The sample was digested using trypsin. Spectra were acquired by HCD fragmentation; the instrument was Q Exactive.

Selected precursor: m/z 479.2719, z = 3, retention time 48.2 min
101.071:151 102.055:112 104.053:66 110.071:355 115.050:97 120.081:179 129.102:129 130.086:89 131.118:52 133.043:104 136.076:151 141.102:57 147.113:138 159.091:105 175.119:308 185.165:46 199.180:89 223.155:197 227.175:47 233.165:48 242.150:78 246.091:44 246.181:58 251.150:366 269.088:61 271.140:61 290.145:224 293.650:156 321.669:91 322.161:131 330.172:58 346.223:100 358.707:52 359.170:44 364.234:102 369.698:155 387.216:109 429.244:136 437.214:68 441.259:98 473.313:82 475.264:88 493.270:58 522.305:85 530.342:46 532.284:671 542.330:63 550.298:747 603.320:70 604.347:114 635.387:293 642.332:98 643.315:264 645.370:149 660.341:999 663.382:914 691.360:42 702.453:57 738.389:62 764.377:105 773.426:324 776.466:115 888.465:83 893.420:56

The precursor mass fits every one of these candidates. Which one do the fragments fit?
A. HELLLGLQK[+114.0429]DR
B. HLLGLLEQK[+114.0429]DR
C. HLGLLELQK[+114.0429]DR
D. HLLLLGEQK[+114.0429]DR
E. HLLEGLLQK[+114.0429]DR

Option E, HLLEGLLQK[+114.0429]DR.

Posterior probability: 99%
Peak assignments: 101.071 = immonium Q; 102.055 = immonium E; 110.071 = immonium H; 175.119 = y1; 199.180 = int(LL-CO); 223.155 = a2; 227.175 = int(LL); 242.150 = int(LQ); 251.150 = b2; 290.145 = y2; 321.669 = y4-H2O 2+; 322.161 = y4-NH3 2+; 346.223 = b3-H2O; 364.234 = b3; 387.216 = y5 2+; 475.264 = b4-H2O; 522.305 = a5; 532.284 = y3; 550.298 = b5; 635.387 = a6; 642.332 = y4-H2O; 643.315 = y4-NH3; 645.370 = b6-H2O; 660.341 = y4; 663.382 = b6; 773.426 = y5; 776.466 = b7